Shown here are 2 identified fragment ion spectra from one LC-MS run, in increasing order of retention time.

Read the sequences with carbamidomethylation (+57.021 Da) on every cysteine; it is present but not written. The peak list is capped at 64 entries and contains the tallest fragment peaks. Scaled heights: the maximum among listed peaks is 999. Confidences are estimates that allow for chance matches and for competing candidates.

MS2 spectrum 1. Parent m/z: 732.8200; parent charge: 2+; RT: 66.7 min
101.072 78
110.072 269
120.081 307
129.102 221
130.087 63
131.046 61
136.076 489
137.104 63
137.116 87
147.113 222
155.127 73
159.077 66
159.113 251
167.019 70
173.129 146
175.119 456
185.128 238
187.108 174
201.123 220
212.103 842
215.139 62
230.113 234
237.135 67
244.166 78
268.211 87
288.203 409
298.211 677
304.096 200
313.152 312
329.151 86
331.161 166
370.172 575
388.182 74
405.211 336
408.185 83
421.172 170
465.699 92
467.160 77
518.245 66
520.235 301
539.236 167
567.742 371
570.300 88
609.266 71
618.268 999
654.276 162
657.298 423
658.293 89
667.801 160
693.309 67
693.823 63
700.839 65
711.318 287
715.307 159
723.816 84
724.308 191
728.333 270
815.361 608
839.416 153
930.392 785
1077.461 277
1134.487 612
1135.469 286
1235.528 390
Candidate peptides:
  (carb)-SVTGFDSAHDTER [99%]
Bonds covered: 11 of 12
From protein: Protein-glutamine gamma-glutamyltransferase 4 (TGM4, P49221)
Peaks accounted for: y11++ = 618.268, b2-H2O = 212.103, y8 = 930.392, y10 = 1134.487, y7 = 815.361, b4-H2O = 370.172, y1 = 175.119, y5 = 657.298, y11 = 1235.528, y10++ = 567.742, y3 = 405.211, b3-H2O = 313.152, imm(F) = 120.081, y4 = 520.235, y9 = 1077.461, y6 = 728.333, imm(H) = 110.072, b2 = 230.113, internal VT = 201.123, precursor-NH3++ = 724.308, internal TGFD = 421.172, y9++ = 539.236, b3 = 331.161, y12++ = 667.801, internal VT-CO = 173.129, y8++ = 465.699, precursor-H2O++ = 723.816, y7++ = 408.185, b4 = 388.182, y11-H2O++ = 609.266, internal TG = 159.077, b1 = 131.046

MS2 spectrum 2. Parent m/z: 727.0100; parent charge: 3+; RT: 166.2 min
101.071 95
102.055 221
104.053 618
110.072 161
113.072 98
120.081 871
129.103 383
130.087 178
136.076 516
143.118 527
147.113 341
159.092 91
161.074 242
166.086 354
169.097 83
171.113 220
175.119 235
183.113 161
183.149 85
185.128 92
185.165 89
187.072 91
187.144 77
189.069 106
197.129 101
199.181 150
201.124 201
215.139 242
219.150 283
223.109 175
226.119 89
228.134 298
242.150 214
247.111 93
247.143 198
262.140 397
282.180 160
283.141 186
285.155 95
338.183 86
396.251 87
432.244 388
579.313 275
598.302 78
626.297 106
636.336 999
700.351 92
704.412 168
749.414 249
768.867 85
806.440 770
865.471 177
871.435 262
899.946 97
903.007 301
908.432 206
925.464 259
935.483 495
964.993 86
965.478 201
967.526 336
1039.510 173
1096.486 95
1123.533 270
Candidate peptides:
  GIGMGNIGPAGMGMEGIGFGIN(deam)K [90%]
Bonds covered: 14 of 22
From protein: Heterogeneous nuclear ribonucleoprotein M (HNRNPM, P52272)
Peaks accounted for: y6 = 636.336, imm(F) = 120.081, y8 = 806.440, imm(M) = 104.053, a2 = 143.118, y9 = 935.483, y2 = 262.140, y4 = 432.244, y1-H2O = 129.103, y1 = 147.113, b3 = 228.134, y5 = 579.313, y11 = 1123.533, b11 = 925.464, y7 = 749.414, internal GM-CO = 161.074, imm(E) = 102.055, b2 = 171.113, b11-NH3 = 908.432, internal GPAG = 283.141, y1-NH3 = 130.087, internal GM = 189.069, b7-NH3 = 626.297, internal GNI = 285.155, b13-NH3 = 1096.486, b8 = 700.351, internal EG = 187.072, internal GPA = 226.119, y16++ = 768.867, internal PA = 169.097

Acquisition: The sample was sourced from Homo sapiens. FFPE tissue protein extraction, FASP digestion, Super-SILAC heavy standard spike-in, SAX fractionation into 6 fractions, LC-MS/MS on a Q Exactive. Recorded for this sample: material: prostate tissue, FFPE radical prostatectomy; method: Super-SILAC spike-in standard, Q Exactive; extract: whole cell protein extract, FASP digest, SAX fractionation. Proteins were digested with trypsin. Acquired with HCD fragmentation.